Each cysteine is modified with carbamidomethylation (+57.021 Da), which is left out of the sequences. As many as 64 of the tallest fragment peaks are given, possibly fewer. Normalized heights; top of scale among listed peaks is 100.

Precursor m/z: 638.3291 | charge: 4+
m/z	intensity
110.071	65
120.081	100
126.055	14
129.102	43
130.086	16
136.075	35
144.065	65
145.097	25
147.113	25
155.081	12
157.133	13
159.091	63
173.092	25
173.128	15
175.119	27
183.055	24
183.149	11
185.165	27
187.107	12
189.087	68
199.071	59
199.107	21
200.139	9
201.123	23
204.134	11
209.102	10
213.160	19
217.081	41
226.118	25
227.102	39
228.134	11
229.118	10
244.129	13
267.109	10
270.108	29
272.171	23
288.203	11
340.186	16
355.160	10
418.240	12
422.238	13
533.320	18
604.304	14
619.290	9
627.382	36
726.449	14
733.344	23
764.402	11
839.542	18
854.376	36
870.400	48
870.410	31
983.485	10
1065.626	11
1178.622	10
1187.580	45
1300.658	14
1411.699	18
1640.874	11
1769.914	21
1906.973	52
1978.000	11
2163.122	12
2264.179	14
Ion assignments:
  147.11 y1
  418.24 y3
  604.30 y5
  733.34 y6
  870.41 y7
  983.49 y8
  1187.58 y10
  1300.66 y11
  764.40 y13(2+)
  1640.87 y14
  1769.91 y15
  1906.97 y16
  1978.00 y17
  217.08 b2
  129.10 y1-H2O
  130.09 y1-NH3
  244.13 y2-H2O
  1411.70 y12-NH3
  199.07 b2-H2O
  270.11 b3-H2O
  189.09 a2
  145.10 int. TA-CO
  155.08 int. TA-H2O
  173.09 int. TA
  185.17 int. LV-CO
  200.14 int. VQ-CO
  209.10 int. AH
  213.16 int. LV
  228.13 int. VQ
  267.11 int. HE
  110.07 Imm-H
  120.08 Imm-F
Best match: DTATALAHELVQLGFIHEADRDK - very high, 99%
PTMs: none
Formula: C111H176N32O37
Theoretical neutral mass: 2549.2874 Da
Bonds covered: 14 of 22
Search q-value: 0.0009
Order not fixed by the main ion series: D1-T2, A3-L6, V11-Q12, G14-F15, A19-D20, R21-D22

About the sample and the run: The study's record names Spodoptera frugiperda and Trichoplusia ni. The sample: strain: Sf21; material: cells; extract: tryptic peptides, high pH reversed-phase prefractionated; method: MaxQuant Andromeda peak list, HCD FTMS. The protease here was trypsin. The software merged each recognised isotope cluster into one peak at charge 1.